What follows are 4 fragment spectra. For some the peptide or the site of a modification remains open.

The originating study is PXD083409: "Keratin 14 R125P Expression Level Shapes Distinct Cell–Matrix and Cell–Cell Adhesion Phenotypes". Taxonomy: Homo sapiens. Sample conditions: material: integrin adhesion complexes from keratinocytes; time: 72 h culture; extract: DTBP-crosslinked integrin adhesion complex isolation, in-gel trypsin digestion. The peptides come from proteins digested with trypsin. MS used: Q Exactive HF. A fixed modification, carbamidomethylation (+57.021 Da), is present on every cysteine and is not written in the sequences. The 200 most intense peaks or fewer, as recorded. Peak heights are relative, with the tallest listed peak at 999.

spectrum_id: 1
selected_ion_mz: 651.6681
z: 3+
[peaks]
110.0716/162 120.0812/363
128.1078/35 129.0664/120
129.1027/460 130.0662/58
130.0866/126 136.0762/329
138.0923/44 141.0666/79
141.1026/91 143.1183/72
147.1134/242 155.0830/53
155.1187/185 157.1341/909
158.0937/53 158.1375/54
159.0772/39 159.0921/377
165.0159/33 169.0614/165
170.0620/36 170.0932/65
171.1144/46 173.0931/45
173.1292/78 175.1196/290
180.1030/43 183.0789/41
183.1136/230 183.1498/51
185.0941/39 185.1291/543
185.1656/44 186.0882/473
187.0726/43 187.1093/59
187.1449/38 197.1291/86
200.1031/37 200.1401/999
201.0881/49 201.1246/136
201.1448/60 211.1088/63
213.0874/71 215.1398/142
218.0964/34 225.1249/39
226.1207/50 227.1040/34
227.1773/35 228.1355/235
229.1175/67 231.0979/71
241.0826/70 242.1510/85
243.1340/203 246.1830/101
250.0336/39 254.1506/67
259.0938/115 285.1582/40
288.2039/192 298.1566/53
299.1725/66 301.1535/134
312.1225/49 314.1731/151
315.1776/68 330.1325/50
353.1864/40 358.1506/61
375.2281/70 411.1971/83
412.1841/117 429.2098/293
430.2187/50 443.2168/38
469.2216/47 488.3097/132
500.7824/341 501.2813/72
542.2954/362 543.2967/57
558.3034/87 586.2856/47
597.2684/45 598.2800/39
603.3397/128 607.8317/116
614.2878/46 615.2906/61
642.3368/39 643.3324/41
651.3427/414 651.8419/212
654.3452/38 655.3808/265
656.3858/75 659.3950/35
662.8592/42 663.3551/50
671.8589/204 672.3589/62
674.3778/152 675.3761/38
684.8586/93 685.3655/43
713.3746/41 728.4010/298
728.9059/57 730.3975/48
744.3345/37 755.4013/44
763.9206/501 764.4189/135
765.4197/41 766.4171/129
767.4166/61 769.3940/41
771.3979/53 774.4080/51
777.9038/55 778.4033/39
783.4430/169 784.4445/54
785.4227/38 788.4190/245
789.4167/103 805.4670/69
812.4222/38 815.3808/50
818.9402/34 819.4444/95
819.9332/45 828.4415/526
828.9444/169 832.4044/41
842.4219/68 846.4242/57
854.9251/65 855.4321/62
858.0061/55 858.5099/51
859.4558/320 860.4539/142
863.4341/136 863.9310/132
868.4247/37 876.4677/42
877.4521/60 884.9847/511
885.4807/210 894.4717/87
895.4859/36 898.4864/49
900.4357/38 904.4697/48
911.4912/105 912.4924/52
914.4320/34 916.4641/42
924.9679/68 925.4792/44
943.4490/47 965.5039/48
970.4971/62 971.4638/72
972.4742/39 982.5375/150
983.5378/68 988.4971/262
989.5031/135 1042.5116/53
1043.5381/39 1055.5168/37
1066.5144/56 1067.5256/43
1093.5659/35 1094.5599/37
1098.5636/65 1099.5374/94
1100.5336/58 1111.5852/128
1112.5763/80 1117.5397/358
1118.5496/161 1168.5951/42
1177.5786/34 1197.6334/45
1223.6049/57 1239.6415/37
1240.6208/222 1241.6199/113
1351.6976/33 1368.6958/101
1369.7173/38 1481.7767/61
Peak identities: 147.1134 = y1 +K, 301.1535 = y3 +N(-nh3)G, 429.2098 = y4 +Q, 542.2954 = y5 +L, 655.3808 = y6 +L, 783.4430 = y7 +Q, 911.4912 = y8 +Q, 982.5375 = y9 +A, 1111.5852 = y10 +E, 1240.6208 = y11 +E, 684.8586 = y12++ +K, 777.9038 = y13++ +W, 863.4341 = y15++ +GN, 228.1355 = b2 +NL, 285.1582 = b3 +G, 713.3746 = b6 +NWK, 842.4219 = b7 +E, 971.4638 = b8 +E, 1042.5116 = b9 +A, 129.1027 = y1-H2O, 130.0866 = y1-NH3, 187.1093 = y2-NH3, 412.1841 = y4-NH3, 766.4171 = y7-NH3, 894.4717 = y8-NH3, 965.5039 = y9-NH3, 1093.5659 = y10-H2O, 1094.5599 = y10-NH3, 1223.6049 = y11-NH3, 1351.6976 = y12-NH3, 769.3940 = y13-NH3++, 854.9251 = y15-NH3++, 211.1088 = b2-NH3, 200.1401 = a2, 312.1225 = int(EEA-H2O), 330.1325 = int(EEA), 358.1506 = int(GNW), 159.0921 = immonium W, 201.1448 = a2 M+1, 543.2967 = y5 M+1, 656.3858 = y6 M+1, 685.3655 = y12++ M+1, 767.4166 = y7-NH3 M+1, 778.4033 = y13++ M+1, 784.4445 = y7 M+1, 855.4321 = y15-NH3++ M+1, 863.9310 = y15++ M+1, 912.4924 = y8 M+1, 972.4742 = b8 M+1, 983.5378 = y9 M+1, 1241.6199 = y11 M+1
First choice: NLGNWKEEAQQLLQN(-nh3)GK
Probability: 60%
Alternatives: NLGNWKEEAQQLLQ(-nh3)NGK, 5%
Positional isomers that this scan does not fully resolve.

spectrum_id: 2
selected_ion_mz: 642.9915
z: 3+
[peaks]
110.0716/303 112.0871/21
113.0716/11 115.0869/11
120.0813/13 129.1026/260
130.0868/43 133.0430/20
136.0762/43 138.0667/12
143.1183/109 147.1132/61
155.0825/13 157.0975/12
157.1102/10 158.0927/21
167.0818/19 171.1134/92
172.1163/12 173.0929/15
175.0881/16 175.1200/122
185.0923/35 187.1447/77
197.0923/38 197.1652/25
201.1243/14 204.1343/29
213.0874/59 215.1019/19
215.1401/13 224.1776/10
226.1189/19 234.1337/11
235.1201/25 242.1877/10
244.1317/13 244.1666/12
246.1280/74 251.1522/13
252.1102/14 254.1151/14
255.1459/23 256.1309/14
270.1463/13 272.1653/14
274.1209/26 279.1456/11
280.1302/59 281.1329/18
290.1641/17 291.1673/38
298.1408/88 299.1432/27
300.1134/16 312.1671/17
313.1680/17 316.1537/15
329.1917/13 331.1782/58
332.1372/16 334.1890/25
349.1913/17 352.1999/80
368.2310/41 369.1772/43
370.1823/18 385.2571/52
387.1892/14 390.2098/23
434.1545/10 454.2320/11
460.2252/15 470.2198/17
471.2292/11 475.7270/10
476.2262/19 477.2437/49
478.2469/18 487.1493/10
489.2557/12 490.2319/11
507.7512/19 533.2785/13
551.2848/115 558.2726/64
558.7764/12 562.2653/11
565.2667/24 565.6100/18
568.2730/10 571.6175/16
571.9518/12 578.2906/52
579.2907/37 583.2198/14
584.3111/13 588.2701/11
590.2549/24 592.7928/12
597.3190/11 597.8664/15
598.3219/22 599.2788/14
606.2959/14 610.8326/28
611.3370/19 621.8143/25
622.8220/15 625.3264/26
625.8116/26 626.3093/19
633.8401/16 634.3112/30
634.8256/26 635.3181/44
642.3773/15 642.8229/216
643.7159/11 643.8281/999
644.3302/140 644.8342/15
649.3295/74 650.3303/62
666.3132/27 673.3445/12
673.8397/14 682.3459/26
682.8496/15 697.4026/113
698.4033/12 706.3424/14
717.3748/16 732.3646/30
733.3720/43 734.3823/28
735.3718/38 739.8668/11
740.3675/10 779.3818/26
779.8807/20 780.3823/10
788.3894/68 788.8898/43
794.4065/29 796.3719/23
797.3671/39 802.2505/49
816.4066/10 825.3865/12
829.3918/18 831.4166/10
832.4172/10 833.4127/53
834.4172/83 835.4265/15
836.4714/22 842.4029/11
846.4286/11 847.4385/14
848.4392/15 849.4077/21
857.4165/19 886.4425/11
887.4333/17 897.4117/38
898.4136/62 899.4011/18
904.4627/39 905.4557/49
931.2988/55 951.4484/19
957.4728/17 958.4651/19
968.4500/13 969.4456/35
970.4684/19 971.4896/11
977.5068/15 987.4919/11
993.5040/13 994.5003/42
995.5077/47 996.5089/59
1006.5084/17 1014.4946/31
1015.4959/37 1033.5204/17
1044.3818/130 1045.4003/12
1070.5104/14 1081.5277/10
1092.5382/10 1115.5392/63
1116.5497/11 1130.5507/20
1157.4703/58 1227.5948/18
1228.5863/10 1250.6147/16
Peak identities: 147.1132 = y1 +K, 349.1913 = y2 +W(ox), 477.2437 = y3 +Q, 606.2959 = y4 +E, 849.4077 = y6 +DK, 977.5068 = y7 +K, 489.2557 = y7++, 1092.5382 = y8 +D, 1250.6147 = y10 +GT, 625.8116 = y10++, 682.3459 = y11++ +L, 739.8668 = y12++ +D, 788.3894 = y13++ +P, 571.6175 = y14+++ +H, 215.1401 = b2 +TL, 352.1999 = b3 +H, 475.7270 = b9++, 129.1026 = y1-H2O, 130.0868 = y1-NH3, 331.1782 = y2-H2O, 460.2252 = y3-NH3, 588.2701 = y4-H2O, 831.4166 = y6-H2O, 673.3445 = y11-H2O++, 673.8397 = y11-NH3++, 779.3818 = y13-H2O++, 904.4627 = y15-H2O++, 334.1890 = b3-H2O, 187.1447 = a2, 110.0716 = immonium H, 478.2469 = y3 M+1, 571.9518 = y14+++ M+1, 626.3093 = y10++ M+1, 682.8496 = y11++ M+1, 740.3675 = y12++ M+1, 779.8807 = y13-H2O++ M+1, 780.3823 = y13-H2O++ M+2, 788.8898 = y13++ M+1, 832.4172 = y6-H2O M+1
First choice: TLHPDLGTDKDKEQW(ox)K
Probability: 40%
Alternatives: none close

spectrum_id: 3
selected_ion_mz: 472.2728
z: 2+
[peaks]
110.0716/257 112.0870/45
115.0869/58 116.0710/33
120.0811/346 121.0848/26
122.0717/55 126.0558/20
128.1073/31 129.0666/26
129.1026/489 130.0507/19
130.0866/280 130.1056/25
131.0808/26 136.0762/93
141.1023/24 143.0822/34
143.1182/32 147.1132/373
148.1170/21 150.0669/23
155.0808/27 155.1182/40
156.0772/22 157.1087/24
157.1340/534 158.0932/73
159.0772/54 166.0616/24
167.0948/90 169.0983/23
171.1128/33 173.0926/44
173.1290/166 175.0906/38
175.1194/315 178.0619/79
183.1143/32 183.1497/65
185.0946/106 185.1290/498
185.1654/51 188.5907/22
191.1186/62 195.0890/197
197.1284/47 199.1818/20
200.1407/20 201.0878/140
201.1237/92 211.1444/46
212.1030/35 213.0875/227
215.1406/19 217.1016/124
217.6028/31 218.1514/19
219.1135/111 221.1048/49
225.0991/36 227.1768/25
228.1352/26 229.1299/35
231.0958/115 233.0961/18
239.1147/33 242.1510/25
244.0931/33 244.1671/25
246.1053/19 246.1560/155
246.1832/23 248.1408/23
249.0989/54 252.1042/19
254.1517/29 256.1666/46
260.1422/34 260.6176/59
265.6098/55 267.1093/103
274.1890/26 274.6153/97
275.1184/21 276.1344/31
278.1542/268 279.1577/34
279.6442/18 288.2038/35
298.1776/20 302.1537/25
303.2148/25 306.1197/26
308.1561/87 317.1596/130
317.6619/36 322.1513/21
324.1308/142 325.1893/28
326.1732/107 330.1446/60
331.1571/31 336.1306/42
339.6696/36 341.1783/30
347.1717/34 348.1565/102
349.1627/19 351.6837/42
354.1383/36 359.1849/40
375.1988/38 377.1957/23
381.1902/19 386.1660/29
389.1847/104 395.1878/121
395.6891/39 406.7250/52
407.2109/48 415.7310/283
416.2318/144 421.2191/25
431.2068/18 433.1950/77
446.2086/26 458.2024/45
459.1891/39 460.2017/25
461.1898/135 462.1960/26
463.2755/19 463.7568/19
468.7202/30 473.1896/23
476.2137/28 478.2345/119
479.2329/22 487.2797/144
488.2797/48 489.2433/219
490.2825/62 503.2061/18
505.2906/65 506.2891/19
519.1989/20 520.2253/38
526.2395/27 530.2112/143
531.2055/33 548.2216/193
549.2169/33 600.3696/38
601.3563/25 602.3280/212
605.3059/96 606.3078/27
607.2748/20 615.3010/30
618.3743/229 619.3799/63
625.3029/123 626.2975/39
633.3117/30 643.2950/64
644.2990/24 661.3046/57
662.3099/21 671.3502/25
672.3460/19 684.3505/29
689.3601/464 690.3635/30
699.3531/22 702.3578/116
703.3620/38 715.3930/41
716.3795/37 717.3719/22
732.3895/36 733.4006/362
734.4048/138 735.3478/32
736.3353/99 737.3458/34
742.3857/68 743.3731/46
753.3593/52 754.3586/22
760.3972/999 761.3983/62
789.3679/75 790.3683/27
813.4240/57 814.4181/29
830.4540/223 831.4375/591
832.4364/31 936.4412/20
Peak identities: 147.1132 = y1 +K, 303.2148 = y2 +R, 505.2906 = y3 +W(ox), 618.3743 = y4 +L, 733.4006 = y5 +D, 830.4540 = y6 +P, 415.7310 = y6++, 211.1444 = b2 +LP, 326.1732 = b3 +D, 129.1026 = y1-H2O, 130.0866 = y1-NH3, 487.2797 = y3-H2O, 715.3930 = y5-H2O, 716.3795 = y5-NH3, 813.4240 = y6-NH3, 406.7250 = y6-H2O++, 183.1497 = a2, 298.1776 = a3, 463.7568 = parent-NH3++, 112.0870 = immonium R-NH3, 130.1056 = y1-H2O M+1, 148.1170 = y1 M+1, 416.2318 = y6++ M+1, 488.2797 = y3-H2O M+1, 506.2891 = y3 M+1, 619.3799 = y4 M+1, 734.4048 = y5 M+1
First choice: LPDLW(ox)RK
Probability: 75%
Alternatives: none close

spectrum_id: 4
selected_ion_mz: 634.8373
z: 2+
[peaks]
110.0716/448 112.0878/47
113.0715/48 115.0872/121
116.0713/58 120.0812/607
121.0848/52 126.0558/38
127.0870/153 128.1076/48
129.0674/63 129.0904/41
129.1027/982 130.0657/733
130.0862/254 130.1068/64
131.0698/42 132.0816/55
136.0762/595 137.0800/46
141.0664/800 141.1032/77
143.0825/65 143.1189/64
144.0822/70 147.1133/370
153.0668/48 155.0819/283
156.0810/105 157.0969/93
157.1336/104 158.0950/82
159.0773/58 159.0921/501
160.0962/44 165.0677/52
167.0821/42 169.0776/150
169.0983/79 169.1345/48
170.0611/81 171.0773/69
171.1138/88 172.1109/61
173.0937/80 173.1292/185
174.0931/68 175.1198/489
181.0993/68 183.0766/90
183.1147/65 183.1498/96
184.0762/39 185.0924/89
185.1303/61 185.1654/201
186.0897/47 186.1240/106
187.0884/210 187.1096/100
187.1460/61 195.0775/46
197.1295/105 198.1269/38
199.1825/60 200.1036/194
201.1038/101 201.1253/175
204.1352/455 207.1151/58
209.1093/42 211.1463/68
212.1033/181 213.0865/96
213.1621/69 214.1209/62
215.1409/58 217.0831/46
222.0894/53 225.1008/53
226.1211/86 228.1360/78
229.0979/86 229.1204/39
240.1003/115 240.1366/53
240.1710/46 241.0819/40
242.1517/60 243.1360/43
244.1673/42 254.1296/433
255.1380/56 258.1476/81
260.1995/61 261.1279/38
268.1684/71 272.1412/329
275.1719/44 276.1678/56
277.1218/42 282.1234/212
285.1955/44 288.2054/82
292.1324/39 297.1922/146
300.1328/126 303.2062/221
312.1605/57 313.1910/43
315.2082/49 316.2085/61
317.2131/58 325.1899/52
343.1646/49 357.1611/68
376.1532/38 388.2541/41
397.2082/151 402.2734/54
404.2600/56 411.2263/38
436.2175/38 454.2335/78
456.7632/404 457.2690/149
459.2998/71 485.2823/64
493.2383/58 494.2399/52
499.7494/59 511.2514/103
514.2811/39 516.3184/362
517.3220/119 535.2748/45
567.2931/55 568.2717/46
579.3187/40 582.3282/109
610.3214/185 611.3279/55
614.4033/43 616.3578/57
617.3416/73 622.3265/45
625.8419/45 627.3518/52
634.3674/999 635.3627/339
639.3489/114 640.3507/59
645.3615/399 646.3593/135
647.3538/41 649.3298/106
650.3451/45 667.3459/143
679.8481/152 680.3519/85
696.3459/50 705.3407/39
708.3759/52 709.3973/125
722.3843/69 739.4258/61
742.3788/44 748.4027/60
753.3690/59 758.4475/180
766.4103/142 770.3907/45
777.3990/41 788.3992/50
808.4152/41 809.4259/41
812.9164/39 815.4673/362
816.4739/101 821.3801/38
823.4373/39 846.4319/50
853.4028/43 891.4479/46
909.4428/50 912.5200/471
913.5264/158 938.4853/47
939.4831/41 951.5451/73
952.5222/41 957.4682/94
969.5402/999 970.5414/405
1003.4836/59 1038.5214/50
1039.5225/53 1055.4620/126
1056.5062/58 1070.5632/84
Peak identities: 147.1133 = y1 +K, 204.1352 = y2 +G, 303.2062 = y3 +V, 402.2734 = y4 +V, 459.2998 = y5 +G, 516.3184 = y6 +G, 645.3615 = y7 +E, 758.4475 = y8 +L, 815.4673 = y9 +G, 912.5200 = y10 +P, 456.7632 = y10++, 969.5402 = y11 +G, 485.2823 = y11++, 300.1328 = b2 +(ac)-AW, 357.1611 = b3 +G, 753.3690 = b7, 129.1027 = y1-H2O, 130.0862 = y1-NH3, 186.1240 = y2-H2O, 187.1096 = y2-NH3, 285.1955 = y3-H2O, 627.3518 = y7-H2O, 951.5451 = y11-H2O, 952.5222 = y11-NH3, 282.1234 = b2-H2O, 272.1412 = a2, 625.8419 = parent-H2O++, 212.1033 = int(GPG), 214.1209 = int(GGV), 268.1684 = int(PGL), 313.1910 = int(GGVV), 325.1899 = int(GPGL), 343.1646 = int(EGGV), 397.2082 = int(PGLE), 454.2335 = int(PGLEG), 511.2514 = int(PGLEGG), 159.0921 = immonium W, 130.1068 = y1-H2O M+1, 160.0962 = immonium W M+1, 457.2690 = y10++ M+1, 517.3220 = y6 M+1, 646.3593 = y7 M+1, 816.4739 = y9 M+1, 913.5264 = y10 M+1, 970.5414 = y11 M+1
First choice: (ac)-AWGPGLEGGVVGK
Probability: 80%
Alternatives: none close